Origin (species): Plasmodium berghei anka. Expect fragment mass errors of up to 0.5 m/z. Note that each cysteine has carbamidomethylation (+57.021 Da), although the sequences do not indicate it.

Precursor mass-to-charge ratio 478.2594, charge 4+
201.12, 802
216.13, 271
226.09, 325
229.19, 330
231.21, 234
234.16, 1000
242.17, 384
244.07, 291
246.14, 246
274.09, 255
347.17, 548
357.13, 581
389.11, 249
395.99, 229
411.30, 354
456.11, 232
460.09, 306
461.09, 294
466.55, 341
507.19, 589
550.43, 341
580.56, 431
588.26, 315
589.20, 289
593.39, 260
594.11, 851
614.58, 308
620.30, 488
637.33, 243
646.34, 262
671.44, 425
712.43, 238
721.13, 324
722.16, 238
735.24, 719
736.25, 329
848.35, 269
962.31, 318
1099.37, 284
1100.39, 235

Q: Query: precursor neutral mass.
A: 1909.008 Da, the result of (m/z minus 1.00728) times 4.

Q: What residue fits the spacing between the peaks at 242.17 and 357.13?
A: Observed 114.96, residue mass 115.03, matched to aspartate (D).

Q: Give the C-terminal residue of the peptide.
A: K (lysine).

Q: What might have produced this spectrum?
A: IQDLVNKHNIDLCISK (0.99)

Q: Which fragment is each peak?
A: 216.13 (y2-H2O), 234.16 (y2), 242.17 (b2), 347.17 (y3), 357.13 (b3), 507.19 (y4), 550.43 (y9++), 588.26 (b10++), 614.58 (y10++), 620.30 (y5), 637.33 (b11-NH3++ or b11-H2O++), 646.34 (b11++), 671.44 (y11++), 721.13 (y12++), 735.24 (y6), 736.25 (y6 isotope), 848.35 (y7), 962.31 (y8), 1099.37 (y9), 1100.39 (y9 isotope)

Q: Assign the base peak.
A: The peak at m/z 234.16 comes from y2, that is, the last 2 residues (SK), charge 1+.

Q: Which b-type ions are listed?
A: b2, b3, b10 and b11.

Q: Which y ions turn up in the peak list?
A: y2, y3, y4, y5, y6, y7, y8, y9, y10, y11 and y12.